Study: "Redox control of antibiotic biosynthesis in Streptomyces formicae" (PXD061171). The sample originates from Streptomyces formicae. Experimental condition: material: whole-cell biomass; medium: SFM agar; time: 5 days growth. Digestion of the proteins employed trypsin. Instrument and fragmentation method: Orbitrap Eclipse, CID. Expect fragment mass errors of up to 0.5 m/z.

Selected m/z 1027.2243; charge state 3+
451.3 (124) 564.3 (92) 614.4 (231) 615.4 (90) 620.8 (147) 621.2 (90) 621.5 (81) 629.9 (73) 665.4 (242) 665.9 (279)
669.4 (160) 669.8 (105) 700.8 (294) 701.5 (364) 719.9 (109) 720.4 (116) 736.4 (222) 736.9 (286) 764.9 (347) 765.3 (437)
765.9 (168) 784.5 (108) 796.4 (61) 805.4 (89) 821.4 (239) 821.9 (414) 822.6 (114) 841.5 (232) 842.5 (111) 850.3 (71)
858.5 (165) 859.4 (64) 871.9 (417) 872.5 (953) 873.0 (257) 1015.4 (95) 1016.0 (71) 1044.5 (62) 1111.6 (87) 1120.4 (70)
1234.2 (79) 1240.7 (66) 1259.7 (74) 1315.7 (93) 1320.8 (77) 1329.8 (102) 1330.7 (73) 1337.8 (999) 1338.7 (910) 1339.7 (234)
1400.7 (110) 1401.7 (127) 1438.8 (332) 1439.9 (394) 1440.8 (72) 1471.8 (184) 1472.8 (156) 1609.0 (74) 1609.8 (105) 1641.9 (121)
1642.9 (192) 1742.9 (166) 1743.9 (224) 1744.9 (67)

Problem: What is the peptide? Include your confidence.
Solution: {"[+304.2071]-TFAAYGETLAAAGLTPNDGLGGIYK[+304.2071]": "confident, 99%"}

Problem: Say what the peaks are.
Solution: 451.3 = y1 | 614.4 = y2 | 615.4 = y2 M+1 | 620.8 = y9²⁺ | 629.9 = b9²⁺ | 665.4 = b10²⁺ | 669.4 = y10²⁺ | 700.8 = b11²⁺ | 720.4 = y11²⁺ | 736.4 = b12²⁺ | 765.3 = b13²⁺ | 784.5 = y4 | 805.4 = y13²⁺ | 821.9 = b14²⁺ | 841.5 = y5 | 842.5 = y5 M+1 | 858.5 = b5 | 859.4 = b5 M+1 | 872.5 = b15²⁺ | 1044.5 = b7 | 1111.6 = y20²⁺ | 1120.4 = b20²⁺ | 1240.7 = y9 | 1315.7 = b24²⁺ | 1320.8 = y10-NH3 | 1329.8 = b10 | 1330.7 = b10 M+1 | 1337.8 = y10 | 1338.7 = y10 M+1 | 1400.7 = b11 | 1438.8 = y11 | 1471.8 = b12 | 1472.8 = b12 M+1 | 1609.0 = y13 | 1641.9 = b14 | 1742.9 = b15

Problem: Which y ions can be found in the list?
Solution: y1, y2, y4, y5, y9, y10, y11, y13 and y20.